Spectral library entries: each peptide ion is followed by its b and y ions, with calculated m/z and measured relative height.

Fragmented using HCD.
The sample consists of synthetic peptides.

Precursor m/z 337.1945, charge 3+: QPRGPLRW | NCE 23
- 205.097[6] <y1>
- 286.171[25] <y4(2+)>
- 314.682[4] <y5(2+)>
- 361.198[79] <y2>
- 392.732[12] <y6(2+)>
- 403.243[37] <b7(2+)>
- 441.259[58] <y7(2+)>
- 474.282[100] <y3>
- 571.335[13] <y4>
- 628.357[8] <y5>
- 649.378[4] <b6>

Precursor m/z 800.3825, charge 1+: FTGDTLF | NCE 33
- 166.086[73] <y1>
- 249.123[51] <b2>
- 279.170[31] <y2>
- 421.172[100] <b4>
- 522.219[62] <b5>
- 635.304[73] <b6>

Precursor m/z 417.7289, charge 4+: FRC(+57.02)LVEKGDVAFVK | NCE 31
- 147.113[84] <y1>
- 197.128[9] <y3(2+)>
- 232.607[7] <b3(2+)>
- 232.647[5] <y4(2+)>
- 246.181[42] <y2>
- 289.149[3] <b4(2+)>
- 304.177[14] <b2>
- 368.205[4] <y7(2+)>
- 393.250[74] <y3>
- 402.236[5] <y11(3+)>
- 432.253[35] <y8(2+)>
- 464.207[38] <b3>
- 464.287[36] <y4>
- 467.252[5] <b7(2+)>
- 495.763[10] <b8(2+)>
- 496.774[8] <y9(2+)>
- 507.613[5] <y13(3+)>
- 546.308[14] <y10(2+)>
- 553.277[100] <b9(2+)>
- 563.355[7] <y5>
- 577.292[41] <b4>
- 602.811[19] <b10(2+)>
- 638.329[4] <b11(2+)>
- 676.360[28] <b5>
- 678.382[4] <y6>
- 735.404[22] <y7>
- 805.403[22] <b6>
- 863.499[5] <y8>

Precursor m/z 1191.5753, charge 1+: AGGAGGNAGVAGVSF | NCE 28
- 186.087[3] <b3>
- 253.118[10] <y2>
- 257.124[5] <b4>
- 314.146[5] <b5>
- 371.167[11] <b6>
- 409.208[4] <y4>
- 480.245[11] <y5>
- 485.210[33] <b7>
- 556.247[51] <b8>
- 613.269[32] <b9>
- 636.335[14] <y7>
- 707.372[15] <y8>
- 712.337[100] <b10>
- 783.374[63] <b11>
- 821.415[3] <y9>
- 840.396[44] <b12>
- 878.437[3] <y10>
- 935.458[8] <y11>
- 939.464[73] <b13>
- 1006.495[1] <y12>
- 1026.496[18] <b14>
- 1063.517[5] <y13>
- 1120.538[2] <y14>

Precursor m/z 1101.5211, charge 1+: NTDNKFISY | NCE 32
- 216.098[32] <b2>
- 269.113[3] <y2>
- 331.125[15] <b3>
- 445.168[28] <b4>
- 573.263[23] <b5>
- 657.361[10] <y5>
- 720.331[100] <b6>
- 771.404[7] <y6>
- 833.415[30] <b7>
- 920.447[5] <b8>

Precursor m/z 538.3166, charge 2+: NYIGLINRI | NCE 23
- 132.102[2] <y1>
- 278.114[51] <b2>
- 391.198[37] <b3>
- 399.763[7] <y7(2+)>
- 402.246[10] <y3>
- 448.219[6] <b4>
- 472.769[3] <b8(2+)>
- 481.295[2] <y8(2+)>
- 515.330[19] <y4>
- 561.303[5] <b5>
- 628.414[10] <y5>
- 685.436[100] <y6>
- 798.520[70] <y7>
- 944.531[1] <b8>

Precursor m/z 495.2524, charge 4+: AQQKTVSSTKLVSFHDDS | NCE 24
- 106.050[18] <y1>
- 200.103[32] <b2>
- 279.156[9] <b5(2+)>
- 328.690[9] <b6(2+)>
- 441.546[5] <y12(3+)>
- 456.257[9] <b4>
- 550.949[9] <y15(3+)>
- 557.304[23] <b5>
- 574.783[9] <y10(2+)>
- 586.644[9] <b16(3+)>
- 593.635[64] <y16(3+)>
- 618.299[27] <y11(2+)>
- 624.987[14] <b17(3+)>
- 636.322[14] <y17(3+)>
- 661.815[100] <y12(2+)>
- 707.263[18] <y6>
- 711.349[18] <y13(2+)>

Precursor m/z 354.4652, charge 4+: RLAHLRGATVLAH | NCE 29
- 156.077[100] <y1>
- 170.603[2] <y3(2+)>
- 220.137[1] <y4(2+)>
- 227.114[34] <y2>
- 239.648[6] <b4(2+)>
- 249.829[2] <b6(3+)>
- 268.837[3] <b7(3+)>
- 270.192[8] <b2>
- 292.516[8] <b8(3+)>
- 326.198[6] <b9(3+)>
- 340.198[27] <y3>
- 341.230[21] <b3>
- 358.877[5] <y10(3+)>
- 374.240[4] <b6(2+)>
- 402.751[6] <b7(2+)>
- 412.741[2] <y8(2+)>
- 438.270[20] <b8(2+)>
- 439.266[8] <y4>
- 469.283[11] <y9(2+)>
- 478.288[5] <b4>
- 488.794[50] <b9(2+)>
- 538.328[28] <b10(2+)>
- 594.870[9] <b11(2+)>

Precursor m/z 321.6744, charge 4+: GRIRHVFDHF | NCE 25
- 166.086[18] <y1>
- 207.463[11] <b5(3+)>
- 214.130[2] <b2>
- 242.161[9] <b4(2+)>
- 283.124[2] <y4(2+)>
- 303.145[15] <y2>
- 310.691[50] <b5(2+)>
- 327.851[5] <b8(3+)>
- 332.658[3] <y5(2+)>
- 360.225[16] <b6(2+)>
- 373.537[9] <b9(3+)>
- 418.172[17] <y3>
- 433.759[5] <b7(2+)>
- 483.315[20] <b4>
- 491.272[100] <b8(2+)>
- 565.241[23] <y4>
- 664.309[2] <y5>

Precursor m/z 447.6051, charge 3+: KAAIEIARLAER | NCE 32
- 175.119[8] <y1>
- 375.199[1] <y3>
- 414.756[6] <y7(2+)>
- 479.277[6] <y8(2+)>
- 488.283[2] <y4>
- 535.819[9] <y9(2+)>
- 571.338[52] <y10(2+)>
- 606.857[100] <y11(2+)>

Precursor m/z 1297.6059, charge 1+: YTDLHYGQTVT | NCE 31
- 265.118[3] <b2>
- 380.145[19] <b3>
- 493.229[8] <b4>
- 630.288[100] <b5>
- 668.325[8] <y6>
- 793.352[70] <b6>
- 805.384[28] <y7>
- 850.373[25] <b7>
- 918.468[14] <y8>
- 978.432[34] <b8>
- 1033.495[4] <y9>
- 1079.479[17] <b9>
- 1178.548[15] <b10>

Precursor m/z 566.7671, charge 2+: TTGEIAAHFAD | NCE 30
- 134.045[5] <y1>
- 203.103[69] <b2>
- 260.124[5] <b3>
- 352.150[4] <y3>
- 372.687[4] <y7(2+)>
- 389.167[20] <b4>
- 391.196[5] <b8(2+)>
- 489.209[28] <y4>
- 516.243[6] <y10(2+)>
- 560.246[20] <y5>
- 631.283[39] <y6>
- 744.367[30] <y7>
- 873.410[9] <y8>
- 930.432[100] <y9>
- 1031.479[8] <y10>

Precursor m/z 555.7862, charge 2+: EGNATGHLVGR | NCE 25
- 175.119[11] <y1>
- 187.071[8] <b2>
- 232.140[61] <y2>
- 291.180[4] <y5(2+)>
- 301.114[39] <b3>
- 319.690[5] <y6(2+)>
- 331.209[40] <y3>
- 370.214[13] <y7(2+)>
- 372.151[20] <b4>
- 405.733[35] <y8(2+)>
- 440.220[6] <b9(2+)>
- 444.293[29] <y4>
- 462.754[46] <y9(2+)>
- 473.199[7] <b5>
- 491.265[56] <y10(2+)>
- 530.221[5] <b6>
- 581.352[32] <y5>
- 638.373[83] <y6>
- 667.279[19] <b7>
- 739.421[100] <y7>
- 780.363[23] <b8>
- 810.458[32] <y8>
- 879.432[42] <b9>
- 924.501[7] <y9>
- 936.453[6] <b10>
- 981.522[4] <y10>